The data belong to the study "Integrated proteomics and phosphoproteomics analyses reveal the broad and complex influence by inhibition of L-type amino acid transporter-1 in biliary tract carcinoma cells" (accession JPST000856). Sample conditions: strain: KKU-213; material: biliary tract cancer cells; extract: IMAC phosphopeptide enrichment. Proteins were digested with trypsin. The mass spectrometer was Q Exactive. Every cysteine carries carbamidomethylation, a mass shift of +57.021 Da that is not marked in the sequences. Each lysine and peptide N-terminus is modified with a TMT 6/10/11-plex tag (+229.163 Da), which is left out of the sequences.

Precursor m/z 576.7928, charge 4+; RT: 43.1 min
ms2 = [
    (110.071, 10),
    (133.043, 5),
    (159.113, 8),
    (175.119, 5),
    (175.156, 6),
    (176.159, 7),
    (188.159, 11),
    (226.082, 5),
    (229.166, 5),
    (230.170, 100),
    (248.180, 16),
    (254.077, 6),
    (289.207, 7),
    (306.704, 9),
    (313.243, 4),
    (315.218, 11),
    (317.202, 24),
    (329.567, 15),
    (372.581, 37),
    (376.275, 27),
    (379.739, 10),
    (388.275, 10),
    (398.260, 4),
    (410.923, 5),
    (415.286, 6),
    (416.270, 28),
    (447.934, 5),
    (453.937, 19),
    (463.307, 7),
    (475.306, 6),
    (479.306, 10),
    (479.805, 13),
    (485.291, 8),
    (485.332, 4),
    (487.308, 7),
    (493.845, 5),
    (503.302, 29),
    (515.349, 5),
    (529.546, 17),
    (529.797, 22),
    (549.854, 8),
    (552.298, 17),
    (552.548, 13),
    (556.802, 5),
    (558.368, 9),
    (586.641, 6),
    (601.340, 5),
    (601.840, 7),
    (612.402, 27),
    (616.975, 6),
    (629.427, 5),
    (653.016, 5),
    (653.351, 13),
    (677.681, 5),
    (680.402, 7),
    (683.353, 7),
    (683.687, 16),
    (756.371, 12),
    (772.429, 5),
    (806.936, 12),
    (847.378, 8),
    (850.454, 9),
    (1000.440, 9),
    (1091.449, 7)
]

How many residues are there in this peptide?
13 residues long.

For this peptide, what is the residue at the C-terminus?
K, lysine.

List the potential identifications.
SVSCS[Phospho]DEDEKPRK [secure, 98%]

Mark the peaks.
{"133.04": "C(cam) immonium", "230.17": "cleaved tag", "289.21": "a1", "306.70": "y3-NH3(2+)", "315.22": "y3(2+)", "317.20": "b1", "329.57": "y4(3+)", "372.58": "y5(3+)", "376.28": "y1", "388.28": "a2", "398.26": "b2-H2O", "410.92": "y6(3+)", "416.27": "b2", "453.94": "y7(3+)", "475.31": "a3", "485.29": "b3-H2O", "485.33": "y4-NH3(2+)", "487.31": "internal-EK", "493.85": "y4(2+)", "503.30": "b3", "515.35": "y2-NH3", "549.85": "y5-NH3(2+)", "552.30": "prec-H3PO4(4+)", "552.55": "prec-H3PO4(4+) iso1", "558.37": "y5(2+)", "612.40": "y3-NH3", "629.43": "y3", "680.40": "y7(2+)", "772.43": "y9-H3PO4(2+)", "847.38": "b6-H3PO4", "1091.45": "b8-H3PO4"}